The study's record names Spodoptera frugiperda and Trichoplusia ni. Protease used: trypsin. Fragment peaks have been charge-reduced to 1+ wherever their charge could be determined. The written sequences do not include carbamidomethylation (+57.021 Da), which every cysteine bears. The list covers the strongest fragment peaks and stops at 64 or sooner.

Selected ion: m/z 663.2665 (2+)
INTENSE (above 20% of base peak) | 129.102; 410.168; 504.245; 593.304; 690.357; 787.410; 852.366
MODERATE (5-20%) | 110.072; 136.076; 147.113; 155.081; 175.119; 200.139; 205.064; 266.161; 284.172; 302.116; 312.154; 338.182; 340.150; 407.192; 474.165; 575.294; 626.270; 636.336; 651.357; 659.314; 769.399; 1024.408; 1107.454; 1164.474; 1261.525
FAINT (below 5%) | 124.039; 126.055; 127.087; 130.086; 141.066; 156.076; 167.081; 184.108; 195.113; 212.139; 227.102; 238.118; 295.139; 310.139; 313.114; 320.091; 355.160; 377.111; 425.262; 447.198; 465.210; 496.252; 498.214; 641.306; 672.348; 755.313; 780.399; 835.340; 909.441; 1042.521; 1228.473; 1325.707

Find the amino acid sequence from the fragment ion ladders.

The precursor at m/z 663.2665, charge 2+, has a neutral mass of 1324.518 Da.

y ladder as read from the C-terminus, with water plus a proton (19.018) as the base:
y1 175.119: +156.101 = R
y2 338.182: +163.063 = Y
y3 498.214: +160.032 = C(+57.02)
y4 626.270: +128.056 = Q
y5 755.313: +129.043 = E
y6 852.366: +97.053 = P
y8 1024.408: +172.042 = a gap (could be D + G, in either order)
y10 1228.473: +204.065 = a gap (could be G + M(+15.99), in either order)
MH+ exceeds the last y ion by 97.05, corresponding to P

In the b series, reading runs from the N-terminus and begins at a proton (1.007):
b2 155.081: +154.074 = a gap (could be G + P, in either order)
b3 302.116: +147.035 = M(+15.99)
b5 474.165: +172.049 = a gap (could be D + G, in either order)

From b 155.081, y 1228.473 and the neutral mass: 57.02 = G

The steps fix PGM(+15.99)<gap 172.049>PEQCYR, where a mass stands for residues that they leave open.

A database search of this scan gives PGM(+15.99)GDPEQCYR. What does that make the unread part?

GD accounts for the 172.049 gap (calc. 172.048).
Whole peptide: calculated 1324.518 Da, measured 1324.518.

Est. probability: 99%
Labelled peaks: a2 at 127.087; imm. Y at 136.076; b2 at 155.081; y1 at 175.119; b3-CH4SO at 238.118; b4-CH4SO at 295.139; b3 at 302.116; int M(+15.99)GD at 320.091; y2 at 338.182; int PEQ at 355.160; int GM(+15.99)GD at 377.111; b5-CH4SO at 410.168; b5 at 474.165; y3 at 498.214; y4 at 626.270; y5 at 755.313; y6-NH3 at 835.340; y6 at 852.366; y8 at 1024.408; y9-CH4SO at 1107.454; y10-CH4SO at 1164.474; y10 at 1228.473